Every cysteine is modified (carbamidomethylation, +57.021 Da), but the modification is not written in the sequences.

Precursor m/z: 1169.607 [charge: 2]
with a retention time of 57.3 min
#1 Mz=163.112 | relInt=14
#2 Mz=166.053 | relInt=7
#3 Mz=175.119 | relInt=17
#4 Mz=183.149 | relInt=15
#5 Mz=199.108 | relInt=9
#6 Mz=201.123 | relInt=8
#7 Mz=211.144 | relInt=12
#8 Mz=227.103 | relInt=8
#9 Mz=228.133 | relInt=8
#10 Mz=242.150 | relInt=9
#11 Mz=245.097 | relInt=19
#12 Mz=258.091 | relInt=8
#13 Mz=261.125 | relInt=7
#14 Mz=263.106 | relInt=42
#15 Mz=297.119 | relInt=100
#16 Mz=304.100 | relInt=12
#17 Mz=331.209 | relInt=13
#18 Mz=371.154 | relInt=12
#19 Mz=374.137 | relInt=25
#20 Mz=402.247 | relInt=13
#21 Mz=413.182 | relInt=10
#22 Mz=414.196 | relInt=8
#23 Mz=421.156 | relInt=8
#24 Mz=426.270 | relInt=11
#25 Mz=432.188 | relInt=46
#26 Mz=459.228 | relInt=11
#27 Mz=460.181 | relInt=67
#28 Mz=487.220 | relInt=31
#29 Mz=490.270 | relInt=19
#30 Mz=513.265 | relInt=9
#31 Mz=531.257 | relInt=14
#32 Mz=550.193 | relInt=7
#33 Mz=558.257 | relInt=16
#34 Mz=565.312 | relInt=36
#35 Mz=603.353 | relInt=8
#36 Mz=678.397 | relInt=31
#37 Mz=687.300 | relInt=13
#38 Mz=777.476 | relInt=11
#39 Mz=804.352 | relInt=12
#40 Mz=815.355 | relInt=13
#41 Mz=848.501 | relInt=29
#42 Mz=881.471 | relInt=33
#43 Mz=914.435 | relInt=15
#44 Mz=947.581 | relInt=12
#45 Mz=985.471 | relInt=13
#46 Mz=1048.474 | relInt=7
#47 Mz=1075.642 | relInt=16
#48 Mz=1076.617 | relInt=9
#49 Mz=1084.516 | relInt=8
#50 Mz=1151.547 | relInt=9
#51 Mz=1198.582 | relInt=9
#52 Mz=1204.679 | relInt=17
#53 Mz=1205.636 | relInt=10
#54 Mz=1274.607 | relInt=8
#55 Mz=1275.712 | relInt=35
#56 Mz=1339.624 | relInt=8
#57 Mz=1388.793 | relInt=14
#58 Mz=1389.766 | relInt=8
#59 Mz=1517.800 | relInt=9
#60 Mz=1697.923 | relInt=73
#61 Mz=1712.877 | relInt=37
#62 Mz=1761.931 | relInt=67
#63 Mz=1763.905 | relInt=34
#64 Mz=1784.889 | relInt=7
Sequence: QGQYVPM[+15.9949]EIAEQVAVIYAGVR selected as M+1
Estimated confidence: high
Could also be: n/a
Molecular formula: C104H165N27O32S; Monoisotopic mass: 2336.1835 Da; Bond coverage: 13 of 20; Order not shown by the fragments: Q1-V5, P6-E8, G19-V20
Peak identities: 297.119 (b3-NH3), 1697.923 (y16-CH4SO), 1761.931 (y16), 460.181 (b4-NH3), 565.312 (y5), 1275.712 (y12), 881.471 (y16++), 678.397 (y6), 848.501 (y8), 374.137 (int. PM[+15.9949]E), 245.097 (int. PM[+15.9949]), 175.119 (y1), 1204.679 (y11), 1075.642 (y10), 1388.793 (y13), 331.209 (y3), 402.247 (y4), 947.581 (y9), 777.476 (y7), 1198.582 (b11-CH4SO), 228.133 (int. QV)

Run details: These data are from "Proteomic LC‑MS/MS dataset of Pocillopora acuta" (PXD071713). The analysed material came from Pocillopora acuta. Conditions of this sample: material: whole larvae (pool of 10); time: stage 4 settler. The digesting enzyme was trypsin. Precursors were fragmented using HCD; instrument: Q Exactive HF.